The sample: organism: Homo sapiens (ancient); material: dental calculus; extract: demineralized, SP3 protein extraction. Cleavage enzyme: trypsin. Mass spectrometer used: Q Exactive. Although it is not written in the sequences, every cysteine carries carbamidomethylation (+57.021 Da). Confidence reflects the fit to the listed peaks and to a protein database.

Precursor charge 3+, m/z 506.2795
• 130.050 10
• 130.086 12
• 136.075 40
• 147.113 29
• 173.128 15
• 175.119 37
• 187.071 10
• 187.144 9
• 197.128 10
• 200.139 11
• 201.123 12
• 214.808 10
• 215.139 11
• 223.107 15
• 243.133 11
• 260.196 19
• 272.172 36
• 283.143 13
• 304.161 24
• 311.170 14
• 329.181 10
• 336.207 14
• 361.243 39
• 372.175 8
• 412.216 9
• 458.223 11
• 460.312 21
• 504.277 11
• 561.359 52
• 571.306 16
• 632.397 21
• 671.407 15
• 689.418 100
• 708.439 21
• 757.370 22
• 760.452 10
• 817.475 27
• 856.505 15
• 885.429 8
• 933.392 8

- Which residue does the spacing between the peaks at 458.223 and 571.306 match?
  The gap equals 113.083 and corresponds to leucine or isoleucine (L/I), which has a residue mass of 113.084.

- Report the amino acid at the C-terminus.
  Lysine, K.

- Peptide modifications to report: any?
  Yes, modified as follows: deamidation on Q4.

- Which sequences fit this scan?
  AKEQ[Deamidated]LEGAGATVTLK (secure, 99%)

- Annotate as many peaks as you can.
  130.086 (y1-NH3+); 147.113 (y1+); 173.128 (internal TV-CO); 187.071 (internal EG); 187.144 (internal TL-CO); 197.128 (internal TL-H2O); 200.139 (b2+); 201.123 (internal TV); 215.139 (internal TL); 243.133 (internal Q[Deamidated]L); 260.196 (y2+); 311.170 (b3-H2O+); 329.181 (b3+); 336.207 (y7-H2O++); 361.243 (y3+); 372.175 (internal EQ[Deamidated]L); 458.223 (b4+); 460.312 (y4+); 561.359 (y5+); 571.306 (b5+); 632.397 (y6+); 671.407 (y7-H2O+); 689.418 (y7+); 757.370 (b7+); 760.452 (y8+); 817.475 (y9+); 885.429 (b9+)

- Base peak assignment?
  The identity of the m/z 689.418 peak is y7+: the last 7 residues (GATVTLK), charge 1+.

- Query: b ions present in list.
  b2, b3, b4, b5, b7 and b9.

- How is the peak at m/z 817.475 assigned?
  The ion at m/z 817.475 is y9+, corresponding to the last 9 residues (GAGATVTLK), charge 1+.